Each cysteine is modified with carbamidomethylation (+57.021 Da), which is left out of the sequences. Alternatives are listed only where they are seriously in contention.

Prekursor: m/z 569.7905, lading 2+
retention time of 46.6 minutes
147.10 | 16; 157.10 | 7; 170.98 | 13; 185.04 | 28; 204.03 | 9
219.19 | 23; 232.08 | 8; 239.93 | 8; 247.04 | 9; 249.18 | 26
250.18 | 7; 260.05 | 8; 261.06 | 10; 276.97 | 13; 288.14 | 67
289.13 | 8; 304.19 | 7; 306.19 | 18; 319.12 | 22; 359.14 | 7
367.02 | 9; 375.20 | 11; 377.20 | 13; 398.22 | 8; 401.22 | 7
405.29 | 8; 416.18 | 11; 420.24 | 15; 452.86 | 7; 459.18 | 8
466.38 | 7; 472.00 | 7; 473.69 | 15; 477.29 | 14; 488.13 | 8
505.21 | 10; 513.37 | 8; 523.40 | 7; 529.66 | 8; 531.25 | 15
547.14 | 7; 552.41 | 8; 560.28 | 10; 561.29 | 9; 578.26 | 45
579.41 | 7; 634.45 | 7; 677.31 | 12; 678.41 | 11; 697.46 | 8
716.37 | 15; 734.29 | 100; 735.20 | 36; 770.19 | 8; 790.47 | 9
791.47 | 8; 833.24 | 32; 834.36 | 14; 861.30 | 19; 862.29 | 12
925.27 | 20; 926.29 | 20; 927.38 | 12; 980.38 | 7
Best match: GTFVGVTGTN[Deamidated]GK, 98%
Modified residues: deamidation on N10 | Monoisotopic mass: 1137.5666 Da | Backbone bonds with an ion: 10 of 11 | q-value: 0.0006 | Protein: UDP-N-acetylmuramoylalanine--D-glutamate ligase (murD, D6GRV0) | Location: 102-113 | Species: Filifactor alocis
Peak identities:
147.10 | 16 y(1); 157.10 | 7 none; 170.98 | 13 none; 185.04 | 28 none; 204.03 | 9 y(2)
219.19 | 23 none; 232.08 | 8 none; 239.93 | 8 none; 247.04 | 9 none; 249.18 | 26 none
250.18 | 7 none; 260.05 | 8 none; 261.06 | 10 none; 276.97 | 13 none; 288.14 | 67 b(3)-18
289.13 | 8 none; 304.19 | 7 none; 306.19 | 18 b(3); 319.12 | 22 y(3); 359.14 | 7 none
367.02 | 9 none; 375.20 | 11 none; 377.20 | 13 a(4); 398.22 | 8 none; 401.22 | 7 none
405.29 | 8 b(4); 416.18 | 11 none; 420.24 | 15 y(4); 452.86 | 7 none; 459.18 | 8 y(5)-18
466.38 | 7 none; 472.00 | 7 none; 473.69 | 15 none; 477.29 | 14 y(5); 488.13 | 8 none
505.21 | 10 none; 513.37 | 8 none; 523.40 | 7 none; 529.66 | 8 none; 531.25 | 15 none
547.14 | 7 none; 552.41 | 8 none; 560.28 | 10 none; 561.29 | 9 none; 578.26 | 45 y(6)
579.41 | 7 y(6) isotope; 634.45 | 7 none; 677.31 | 12 y(7); 678.41 | 11 none; 697.46 | 8 none
716.37 | 15 y(8)-18; 734.29 | 100 y(8); 735.20 | 36 y(8) isotope; 770.19 | 8 none; 790.47 | 9 none
791.47 | 8 none; 833.24 | 32 y(9); 834.36 | 14 y(9) isotope; 861.30 | 19 none; 862.29 | 12 none
925.27 | 20 none; 926.29 | 20 none; 927.38 | 12 none; 980.38 | 7 y(10)

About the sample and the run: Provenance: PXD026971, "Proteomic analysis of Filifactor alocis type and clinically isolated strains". The origin of the sample is Filifactor alocis. Recorded for this sample: material: cells; medium: fastidious anaerobe agar; time: 3 days; extract: tryptic digest (PreOmics iST). The proteins underwent trypsin digestion. MS2 spectra: HCD, acquired on Orbitrap Fusion. Fragments were measured at unit resolution, so match them within 0.5 m/z.